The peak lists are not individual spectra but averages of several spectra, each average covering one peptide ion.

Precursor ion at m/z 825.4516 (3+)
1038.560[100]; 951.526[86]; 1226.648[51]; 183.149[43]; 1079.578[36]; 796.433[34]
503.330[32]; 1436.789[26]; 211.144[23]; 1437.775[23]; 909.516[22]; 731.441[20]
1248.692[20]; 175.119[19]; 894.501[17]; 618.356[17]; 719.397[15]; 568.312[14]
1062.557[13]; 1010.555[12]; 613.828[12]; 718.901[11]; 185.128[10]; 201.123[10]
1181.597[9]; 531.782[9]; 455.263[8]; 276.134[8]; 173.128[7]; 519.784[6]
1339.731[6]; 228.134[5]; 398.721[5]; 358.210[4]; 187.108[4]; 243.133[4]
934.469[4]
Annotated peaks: 175.119 = y1+ +R, 503.330 = y4+ +SLK, 618.356 = y5+ +D, 731.441 = y6+ +I, 894.501 = y7+ +Y, 951.526 = y8+ +G, 1079.578 = y9+ +Q, 1226.648 = y10+ +F, 613.828 = y10++, 1339.731 = y11+ +I, 1436.789 = y12+ +P, 718.901 = y12++, 796.433 = b7+, 398.721 = b7++, 909.516 = b8+ +L, 455.263 = b8++, 1038.560 = b9+ +E, 519.784 = b9++, 568.312 = b10++ +P, 1248.692 = b11+ +I, 1062.557 = y9-NH3+, 531.782 = y9-NH3++, 187.108 = a2+, 1010.555 = a9+, 173.128 = int SL-CO, 183.149 = int PI-CO, 201.123 = int SL, 211.144 = int PI, 228.134 = int IN, 243.133 = int LE, 276.134 = int FQ, 358.210 = int PIF, 719.397 = y12++ isotope, 1437.775 = y12+ isotope
Possible identities:
1. VDTRPINLEPIFQGYIDSLKR (0.99)
PTMs: none
Calculated monoisotopic mass: 2473.3329 Da

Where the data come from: The sample is from Homo sapiens. Which fragmentation method? HCD.